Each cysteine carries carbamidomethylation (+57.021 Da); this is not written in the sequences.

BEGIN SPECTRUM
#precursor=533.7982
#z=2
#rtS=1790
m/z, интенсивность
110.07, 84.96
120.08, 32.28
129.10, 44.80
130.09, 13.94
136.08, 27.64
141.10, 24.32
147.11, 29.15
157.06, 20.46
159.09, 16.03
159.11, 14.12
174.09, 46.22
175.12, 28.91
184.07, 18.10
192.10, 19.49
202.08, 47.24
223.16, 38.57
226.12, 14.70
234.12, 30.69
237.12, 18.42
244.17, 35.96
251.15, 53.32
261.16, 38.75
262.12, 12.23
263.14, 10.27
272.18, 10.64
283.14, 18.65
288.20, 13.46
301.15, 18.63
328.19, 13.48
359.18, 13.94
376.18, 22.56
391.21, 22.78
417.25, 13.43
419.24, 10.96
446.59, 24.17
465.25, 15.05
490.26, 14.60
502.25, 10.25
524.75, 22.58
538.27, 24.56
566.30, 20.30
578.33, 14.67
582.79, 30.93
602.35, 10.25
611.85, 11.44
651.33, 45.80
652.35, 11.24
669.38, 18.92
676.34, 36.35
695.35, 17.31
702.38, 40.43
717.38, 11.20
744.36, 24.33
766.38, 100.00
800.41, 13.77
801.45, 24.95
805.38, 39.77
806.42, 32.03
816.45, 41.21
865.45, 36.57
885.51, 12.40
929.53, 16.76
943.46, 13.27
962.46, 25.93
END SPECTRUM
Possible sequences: {"HLVDLLDNK": 0.99}
Formula: C47H79N13O15
Theoretical neutral mass: 1065.5819 Da
Precursor error: -0.0 ppm
Share of listed intensity explained: 27%
Bonds covered: 8 of 8
Neutral mass: 1065.582 Da
Interpreted peaks:
- Imm-H, 110.07
- y(1)-H2O, 129.10
- y(1)-NH3, 130.09
- y(1), 147.11
- a(2), 223.16
- b(2), 251.15
- y(2), 261.16
- internal LVD, 328.19
- y(3), 376.18
- b(4), 465.25
- b(5), 578.33
- y(5), 602.35
- y(6), 717.38
- y(7), 816.45
- y(8), 929.53
Probable co-eluting peptide: NSVDLFM(ox)PK [z=2] - b(2) 202.08, y(2) 244.17, b(3) 301.15, y(4) 538.27, y(6) 766.38, y(7) 865.45

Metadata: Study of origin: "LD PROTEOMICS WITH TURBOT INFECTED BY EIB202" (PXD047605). Organism: Scophthalmus maximus. The sample: material: liver lipid droplets; time: 48 hours post-injection; treatment: PBS injection (control). The peptides come from proteins digested with trypsin. The measurements used Q Exactive HF as the mass spectrometer and HCD for fragmentation.